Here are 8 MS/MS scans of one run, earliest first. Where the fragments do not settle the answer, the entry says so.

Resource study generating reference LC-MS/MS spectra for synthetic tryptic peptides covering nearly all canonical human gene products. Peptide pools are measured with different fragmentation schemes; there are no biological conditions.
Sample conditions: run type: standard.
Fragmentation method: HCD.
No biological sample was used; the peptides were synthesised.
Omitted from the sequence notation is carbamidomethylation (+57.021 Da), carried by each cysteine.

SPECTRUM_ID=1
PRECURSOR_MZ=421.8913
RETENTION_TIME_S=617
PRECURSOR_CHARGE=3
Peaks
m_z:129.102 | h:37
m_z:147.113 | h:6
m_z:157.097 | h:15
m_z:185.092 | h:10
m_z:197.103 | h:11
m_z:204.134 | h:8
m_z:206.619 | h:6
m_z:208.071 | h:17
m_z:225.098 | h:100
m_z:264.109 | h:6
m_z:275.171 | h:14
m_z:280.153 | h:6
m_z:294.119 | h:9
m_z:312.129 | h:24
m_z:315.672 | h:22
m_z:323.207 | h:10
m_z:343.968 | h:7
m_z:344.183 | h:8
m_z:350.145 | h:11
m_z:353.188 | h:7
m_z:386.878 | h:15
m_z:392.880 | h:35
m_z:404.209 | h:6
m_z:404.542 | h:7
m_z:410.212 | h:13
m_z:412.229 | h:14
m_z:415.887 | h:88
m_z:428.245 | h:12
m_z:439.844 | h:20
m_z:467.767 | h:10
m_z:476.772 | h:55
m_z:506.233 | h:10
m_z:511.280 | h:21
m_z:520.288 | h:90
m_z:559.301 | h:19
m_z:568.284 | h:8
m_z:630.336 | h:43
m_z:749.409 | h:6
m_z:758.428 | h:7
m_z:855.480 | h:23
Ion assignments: y1 +K (147.113); y2 +G (204.134); y3 +A (275.171); y4 +H (412.229); y4^2 (206.619); y5 +F (559.301); y5^2 (280.153); y6 +A (630.336); y6^2 (315.672); y7 +K (758.428); y8 +P (855.480); y8^2 (428.245); y9^2 +P (476.772); y10^2 +S (520.288); y11^3 +H (392.880); b2 +SH (225.098); b3 +S (312.129); b5 +PP (506.233); b7^2 +KA (353.188); y1-H2O (129.102); y10-H2O^2 (511.280); b3-H2O (294.119); b7-H2O^2 (344.183); a2 (197.103); precursor-H2O^3 (415.887); int. SP-CO (157.097); int. SP (185.092); int. PPK (323.207)
Top candidate: SHSPPKAFHAGK
Match confidence: 0.99
Precursor error: +0.1 ppm

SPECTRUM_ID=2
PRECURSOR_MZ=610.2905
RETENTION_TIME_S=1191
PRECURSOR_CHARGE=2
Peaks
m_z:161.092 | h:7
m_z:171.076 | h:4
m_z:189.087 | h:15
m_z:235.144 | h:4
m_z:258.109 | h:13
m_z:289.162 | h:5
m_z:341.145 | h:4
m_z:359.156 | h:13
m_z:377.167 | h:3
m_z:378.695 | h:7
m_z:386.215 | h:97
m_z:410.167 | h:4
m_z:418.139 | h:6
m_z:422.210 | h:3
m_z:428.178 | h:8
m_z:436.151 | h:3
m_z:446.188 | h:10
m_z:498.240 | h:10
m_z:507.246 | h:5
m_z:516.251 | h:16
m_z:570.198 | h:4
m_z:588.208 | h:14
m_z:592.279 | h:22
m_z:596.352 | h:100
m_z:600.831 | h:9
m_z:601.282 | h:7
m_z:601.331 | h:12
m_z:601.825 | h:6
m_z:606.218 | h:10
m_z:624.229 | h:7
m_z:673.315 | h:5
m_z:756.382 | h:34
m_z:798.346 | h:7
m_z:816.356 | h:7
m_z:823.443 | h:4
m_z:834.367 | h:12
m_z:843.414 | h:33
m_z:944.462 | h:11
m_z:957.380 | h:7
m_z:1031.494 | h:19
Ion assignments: y3 +GGR (289.162); y4 +P (386.215); y6 +PI (596.352); y7 +C (756.382); y7^2 (378.695); y8 +S (843.414); y8^2 (422.210); y9 +T (944.462); y10 +S (1031.494); y10^2 (516.251); b2 +ST (189.087); b4 +ST (377.167); b6 +SC (624.229); b8 +PI (834.367); y10-H2O^2 (507.246); b2-H2O (171.076); b3-H2O (258.109); b4-H2O (359.156); b5-H2O (446.188); b6-H2O (606.218); b8-H2O (816.356); a2 (161.092); precursor-H2O^2 (601.282); int. STSC (436.151)
Top candidate: STSTSCPIPGGR
Match confidence: 0.99
Precursor error: +0.1 ppm

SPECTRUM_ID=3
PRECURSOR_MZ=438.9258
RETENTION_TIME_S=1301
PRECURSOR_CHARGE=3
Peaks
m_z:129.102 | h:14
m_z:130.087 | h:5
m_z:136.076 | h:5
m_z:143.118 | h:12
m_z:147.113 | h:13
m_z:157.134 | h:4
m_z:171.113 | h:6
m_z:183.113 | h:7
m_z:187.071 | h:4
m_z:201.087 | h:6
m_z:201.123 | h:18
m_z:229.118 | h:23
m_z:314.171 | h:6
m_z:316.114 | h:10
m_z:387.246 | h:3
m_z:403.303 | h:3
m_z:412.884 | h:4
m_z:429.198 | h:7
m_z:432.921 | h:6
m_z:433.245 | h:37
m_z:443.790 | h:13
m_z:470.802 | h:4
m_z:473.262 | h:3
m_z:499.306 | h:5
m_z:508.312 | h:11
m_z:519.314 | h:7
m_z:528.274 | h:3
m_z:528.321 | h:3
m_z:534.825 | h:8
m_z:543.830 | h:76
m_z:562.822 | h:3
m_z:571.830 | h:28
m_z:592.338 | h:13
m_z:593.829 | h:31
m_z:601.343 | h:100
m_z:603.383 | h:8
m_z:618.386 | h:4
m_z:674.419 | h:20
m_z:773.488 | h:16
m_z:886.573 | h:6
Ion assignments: y1 +K (147.113); y3 +KK (403.303); y5 +AE (603.383); y6 +A (674.419); y7 +V (773.488); y7^2 (387.246); y8 +I (886.573); y8^2 (443.790); y9^2 +E (508.312); y10^2 +A (543.830); y11^2 +D (601.343); b2 +LD (229.118); b4 +AE (429.198); y1-H2O (129.102); y1-NH3 (130.087); y9-H2O^2 (499.306); y10-H2O^2 (534.825); y11-H2O^2 (592.338); a2 (201.123); precursor-H2O^3 (432.921); int. VA-CO (143.118); int. VA (171.113); int. DA (187.071); int. AE (201.087); int. AEI (314.171); int. DAE (316.114)
Top candidate: LDAEIVAAEKKK
Match confidence: 0.99
Precursor error: +0.1 ppm

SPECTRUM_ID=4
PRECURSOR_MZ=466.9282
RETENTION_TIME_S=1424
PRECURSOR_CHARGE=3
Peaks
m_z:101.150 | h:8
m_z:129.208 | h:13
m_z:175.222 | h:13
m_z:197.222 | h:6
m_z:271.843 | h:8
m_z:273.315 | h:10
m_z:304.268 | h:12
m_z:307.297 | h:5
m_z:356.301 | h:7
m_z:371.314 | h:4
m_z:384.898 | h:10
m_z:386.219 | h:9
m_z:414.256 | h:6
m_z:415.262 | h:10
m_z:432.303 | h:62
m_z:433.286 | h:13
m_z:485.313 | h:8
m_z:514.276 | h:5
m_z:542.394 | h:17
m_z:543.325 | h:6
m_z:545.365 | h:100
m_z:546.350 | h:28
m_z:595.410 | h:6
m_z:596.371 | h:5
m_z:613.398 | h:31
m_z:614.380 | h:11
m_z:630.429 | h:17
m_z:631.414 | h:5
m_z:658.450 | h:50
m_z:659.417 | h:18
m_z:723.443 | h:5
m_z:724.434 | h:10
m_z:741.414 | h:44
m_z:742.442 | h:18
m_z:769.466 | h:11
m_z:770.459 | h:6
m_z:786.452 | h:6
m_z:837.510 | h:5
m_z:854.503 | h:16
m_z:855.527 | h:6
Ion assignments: y6 (786.452)
Top candidate: KVQEGAQILQER
Match confidence: 0.60

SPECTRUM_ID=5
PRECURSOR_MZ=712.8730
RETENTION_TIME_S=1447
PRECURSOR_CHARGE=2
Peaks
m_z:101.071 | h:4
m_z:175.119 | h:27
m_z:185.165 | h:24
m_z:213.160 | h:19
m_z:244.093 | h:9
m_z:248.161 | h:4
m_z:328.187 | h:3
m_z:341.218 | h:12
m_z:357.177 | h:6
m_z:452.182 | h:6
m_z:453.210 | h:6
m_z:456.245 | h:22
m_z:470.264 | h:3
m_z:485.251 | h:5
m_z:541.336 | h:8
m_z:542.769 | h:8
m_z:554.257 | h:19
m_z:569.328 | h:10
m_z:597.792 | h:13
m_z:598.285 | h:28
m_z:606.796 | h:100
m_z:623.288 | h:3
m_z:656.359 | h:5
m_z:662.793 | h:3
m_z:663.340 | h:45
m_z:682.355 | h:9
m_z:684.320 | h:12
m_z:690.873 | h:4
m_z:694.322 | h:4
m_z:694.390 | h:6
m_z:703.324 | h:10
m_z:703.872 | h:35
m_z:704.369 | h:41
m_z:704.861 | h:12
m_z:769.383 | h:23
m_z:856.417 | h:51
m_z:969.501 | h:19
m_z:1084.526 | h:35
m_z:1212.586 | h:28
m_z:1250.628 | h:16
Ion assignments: y1 +R (175.119); y3 +YD (453.210); y4 +T (554.257); y5 +K (682.355); y6 +S (769.383); y7 +S (856.417); y8 +L (969.501); y8^2 (485.251); y9 +D (1084.526); y9^2 (542.769); y10 +Q (1212.586); y10^2 (606.796); y11^2 +L (663.340); b2 +VL (213.160); b3 +Q (341.218); b4 +D (456.245); b5 +L (569.328); b6 +S (656.359); b11 (1250.628); y10-H2O^2 (597.792); y10-NH3^2 (598.285); a2 (185.165); a5 (541.336); precursor-H2O^2 (703.872); int. QD (244.093); int. LQD (357.177); int. LQDL (470.264); imm(Q) (101.071); precursor-H2O^2 13C (704.369)
Top candidate: VLQDLSSKTYDR
Match confidence: 0.99
Precursor error: +0.5 ppm

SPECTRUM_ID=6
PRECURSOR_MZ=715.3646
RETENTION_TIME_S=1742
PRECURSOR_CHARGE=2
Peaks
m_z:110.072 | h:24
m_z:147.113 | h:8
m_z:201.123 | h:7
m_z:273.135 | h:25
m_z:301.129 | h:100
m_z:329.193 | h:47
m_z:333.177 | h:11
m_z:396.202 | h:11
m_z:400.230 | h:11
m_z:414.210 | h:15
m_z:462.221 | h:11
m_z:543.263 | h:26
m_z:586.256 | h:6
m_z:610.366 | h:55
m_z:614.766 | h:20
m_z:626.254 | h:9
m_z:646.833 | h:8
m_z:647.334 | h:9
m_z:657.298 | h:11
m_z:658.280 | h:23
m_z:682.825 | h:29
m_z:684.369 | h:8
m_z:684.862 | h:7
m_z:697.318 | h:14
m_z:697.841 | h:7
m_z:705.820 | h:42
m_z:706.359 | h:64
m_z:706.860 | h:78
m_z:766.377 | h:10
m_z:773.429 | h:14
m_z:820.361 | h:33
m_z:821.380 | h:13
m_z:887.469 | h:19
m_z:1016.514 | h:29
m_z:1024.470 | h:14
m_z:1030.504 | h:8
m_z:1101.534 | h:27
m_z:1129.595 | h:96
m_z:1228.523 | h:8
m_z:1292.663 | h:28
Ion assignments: y3 +PGR (329.193); y4 +A (400.230); y6 +PI (610.366); y7 +Y (773.429); y8 +N (887.469); y9 +E (1016.514); y10 +L (1129.595); y11 +Y (1292.663); y11^2 (646.833); b2 +HY (301.129); b3 +L (414.210); b5 +EN (657.298); b6 +Y (820.361); b8 +PI (1030.504); b9 +A (1101.534); b3-H2O (396.202); a2 (273.135); precursor-H2O^2 (706.359); imm(H) (110.072); y11^2 13C (647.334); precursor-H2O^2 13C (706.860)
Top candidate: HYLENYPIAPGR
Match confidence: 0.99
Precursor error: -0.2 ppm

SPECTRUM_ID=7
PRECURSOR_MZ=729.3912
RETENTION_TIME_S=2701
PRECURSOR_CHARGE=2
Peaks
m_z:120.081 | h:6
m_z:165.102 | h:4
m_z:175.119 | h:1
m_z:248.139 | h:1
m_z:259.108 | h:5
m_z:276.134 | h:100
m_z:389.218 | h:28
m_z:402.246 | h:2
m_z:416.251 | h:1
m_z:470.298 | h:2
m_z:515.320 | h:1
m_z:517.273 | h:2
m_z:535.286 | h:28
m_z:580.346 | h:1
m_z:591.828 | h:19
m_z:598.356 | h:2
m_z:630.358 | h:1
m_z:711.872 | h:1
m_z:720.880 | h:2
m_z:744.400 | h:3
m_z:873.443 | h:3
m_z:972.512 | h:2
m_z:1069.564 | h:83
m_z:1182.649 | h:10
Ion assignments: y1 +R (175.119); y3 +NI (402.246); y4 +D (517.273); y5 +L (630.358); y6 +N (744.400); y7 +E (873.443); y8 +V (972.512); y9 +P (1069.564); y9^2 (535.286); y10 +I (1182.649); y10^2 (591.828); b2 +FQ (276.134); b3 +I (389.218); b2-NH3 (259.108); a2 (248.139); precursor-NH3^2 (720.880); imm(F) (120.081)
Top candidate: FQIPVENLDNIR
Match confidence: 0.99
Precursor error: +0.3 ppm

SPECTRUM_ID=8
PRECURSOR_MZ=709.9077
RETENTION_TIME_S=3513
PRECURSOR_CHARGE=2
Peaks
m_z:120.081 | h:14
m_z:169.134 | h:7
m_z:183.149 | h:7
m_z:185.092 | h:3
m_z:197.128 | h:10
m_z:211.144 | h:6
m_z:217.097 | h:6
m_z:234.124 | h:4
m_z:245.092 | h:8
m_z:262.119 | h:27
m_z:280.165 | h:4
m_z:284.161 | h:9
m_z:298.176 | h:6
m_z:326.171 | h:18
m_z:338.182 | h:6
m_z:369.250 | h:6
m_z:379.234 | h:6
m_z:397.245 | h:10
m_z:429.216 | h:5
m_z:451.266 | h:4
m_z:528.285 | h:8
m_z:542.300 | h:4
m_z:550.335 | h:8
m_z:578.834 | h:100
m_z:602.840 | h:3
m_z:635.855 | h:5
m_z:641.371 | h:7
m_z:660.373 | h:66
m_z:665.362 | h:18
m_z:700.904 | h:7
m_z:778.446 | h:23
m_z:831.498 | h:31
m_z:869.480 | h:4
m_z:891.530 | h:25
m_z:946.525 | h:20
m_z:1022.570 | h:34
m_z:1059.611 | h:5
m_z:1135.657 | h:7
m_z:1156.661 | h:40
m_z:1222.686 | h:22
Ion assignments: y2 +YR (338.182); y3 +L (451.266); y4 +V (550.335); y5 +D (665.362); y6 +L (778.446); y7 +L (891.530); y8 +M (1022.570); y9 +I (1135.657); y10 +S (1222.686); y11^2 +P (660.373); b2 +VP (197.128); b3 +S (284.161); b4 +I (397.245); b5 +M (528.285); b6 +L (641.371); b8 +LD (869.480); y10-H2O^2 (602.840); b4-H2O (379.234); a2 (169.134); a4 (369.250); precursor-H2O^2 (700.904); int. PS (185.092); int. PSI-H2O (280.165); int. PSI (298.176); int. PSIM (429.216); int. PSIML (542.300)
Top candidate: VPSIMLLDVLYR
Match confidence: 0.99
Precursor error: +0.4 ppm